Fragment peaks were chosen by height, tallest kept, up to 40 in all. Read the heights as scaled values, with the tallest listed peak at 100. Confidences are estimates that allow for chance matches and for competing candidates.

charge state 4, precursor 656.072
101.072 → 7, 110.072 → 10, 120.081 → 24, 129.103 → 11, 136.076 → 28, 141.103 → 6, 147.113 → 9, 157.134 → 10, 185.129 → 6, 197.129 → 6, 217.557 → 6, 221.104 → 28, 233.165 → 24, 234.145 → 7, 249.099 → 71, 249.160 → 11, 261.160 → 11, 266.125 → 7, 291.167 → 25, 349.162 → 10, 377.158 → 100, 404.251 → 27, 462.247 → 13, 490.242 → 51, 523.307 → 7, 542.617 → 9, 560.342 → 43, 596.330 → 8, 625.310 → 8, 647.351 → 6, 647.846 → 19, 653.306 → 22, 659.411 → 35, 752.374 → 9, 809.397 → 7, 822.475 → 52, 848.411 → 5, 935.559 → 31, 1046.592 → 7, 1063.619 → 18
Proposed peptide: LFYLSGM(ox)VHGEYQNQEIHNLGR 60% or something else 40%
Fragment matches:
ion	m/z
y5	596.33
b2	261.16
a2	233.17
imm. Q	101.07
imm. H	110.07
imm. F	120.08
imm. Y	136.08

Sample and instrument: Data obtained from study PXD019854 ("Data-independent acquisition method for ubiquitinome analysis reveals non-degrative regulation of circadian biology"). The sample is from Homo sapiens. Sample conditions: strain: U2OS; material: cells; treatment: MG132 (proteasome inhibitor); dose: 10 µM; time: 4 h; medium: DMEM with 10% fetal bovine serum; extract: diGly (K-ε-GG) antibody enrichment; fraction: pool P2. The proteins were cleaved with trypsin. Run on Q Exactive, fragmented with HCD.